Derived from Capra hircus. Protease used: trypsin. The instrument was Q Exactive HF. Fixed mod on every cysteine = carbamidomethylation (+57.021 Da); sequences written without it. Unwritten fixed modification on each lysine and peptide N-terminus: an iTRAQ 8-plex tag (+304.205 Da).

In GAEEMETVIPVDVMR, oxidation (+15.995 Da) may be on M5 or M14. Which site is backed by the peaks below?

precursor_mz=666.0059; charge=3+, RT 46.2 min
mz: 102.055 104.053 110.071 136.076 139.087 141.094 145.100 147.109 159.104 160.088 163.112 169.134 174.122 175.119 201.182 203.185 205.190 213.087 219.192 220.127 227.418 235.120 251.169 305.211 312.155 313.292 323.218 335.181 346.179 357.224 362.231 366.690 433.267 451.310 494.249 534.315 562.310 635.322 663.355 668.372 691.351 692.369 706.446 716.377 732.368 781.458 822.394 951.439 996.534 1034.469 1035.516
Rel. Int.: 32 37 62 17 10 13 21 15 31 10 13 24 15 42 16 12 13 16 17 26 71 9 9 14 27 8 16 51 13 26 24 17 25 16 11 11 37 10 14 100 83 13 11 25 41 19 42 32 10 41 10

The modification is on M14: GAEEMETVIPVDVM(+15.99)R. The modification must be on M14, not on M5, to fit y6 at 732.368, b5 at 822.394 and b6 at 951.439.

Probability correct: 99%
What each peak is: 668.372 -> y6-CH4SO | 691.351 -> b4 | 822.394 -> b5 | 175.119 -> y1 | 732.368 -> y6 | 1034.469 -> b7-H2O | 562.310 -> b3 | 104.053 -> imm. M | 951.439 -> b6 | 102.055 -> imm. E | 312.155 -> PVD internal | 357.224 -> y3-CH4SO | 433.267 -> b2 | 362.231 -> b1 | 781.458 -> y7-CH4SO | 366.690 -> y6++ | 305.211 -> cleaved tag | 663.355 -> a4 | 534.315 -> a3 | 635.322 -> y5